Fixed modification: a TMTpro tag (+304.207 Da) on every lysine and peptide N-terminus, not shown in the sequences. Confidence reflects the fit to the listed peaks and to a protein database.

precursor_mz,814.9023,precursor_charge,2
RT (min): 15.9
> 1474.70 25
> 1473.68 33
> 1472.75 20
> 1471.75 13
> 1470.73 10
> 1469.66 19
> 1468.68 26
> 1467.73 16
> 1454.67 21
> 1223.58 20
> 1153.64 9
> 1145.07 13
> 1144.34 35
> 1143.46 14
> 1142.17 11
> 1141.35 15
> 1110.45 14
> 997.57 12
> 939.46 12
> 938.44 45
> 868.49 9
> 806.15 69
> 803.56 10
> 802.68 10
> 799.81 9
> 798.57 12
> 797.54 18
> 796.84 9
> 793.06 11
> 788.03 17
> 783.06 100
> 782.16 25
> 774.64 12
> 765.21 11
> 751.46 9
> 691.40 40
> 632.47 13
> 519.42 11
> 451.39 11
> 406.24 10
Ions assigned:
mz,ion
938.44,y7
1110.45,y9
1223.58,y10
406.24,b1
519.42,b2
691.40,b4
1454.67,b10
806.15,p-18^2
939.46,y7 13C
Ranking:
#1 TIGDMFQNQDR | 90%
Modifications: only the fixed ones | Theoretical neutral mass: 1627.7949 Da | Matched intensity: 30% | Bond coverage: 4 of 10 | Neutral mass: 1627.790 Da | Order not shown by the fragments: G3-D4, M5-D10

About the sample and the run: Derived from Homo sapiens. Trypsin digestion with RapiGest, TMTpro 16plex labelling, C18 SPE, Accucore150 column 180 min gradient, Orbitrap Fusion Lumos, MS3 TMT with real-time search. Sample details: strain: HEK293T; material: cultured cells; extract: AHA-labelled newly synthesized proteins, streptavidin enrichment. Peptides were produced with trypsin as the protease. Fragmentation by CID; spectra measured on Orbitrap Fusion Lumos. Fragment tolerance: 0.5 m/z.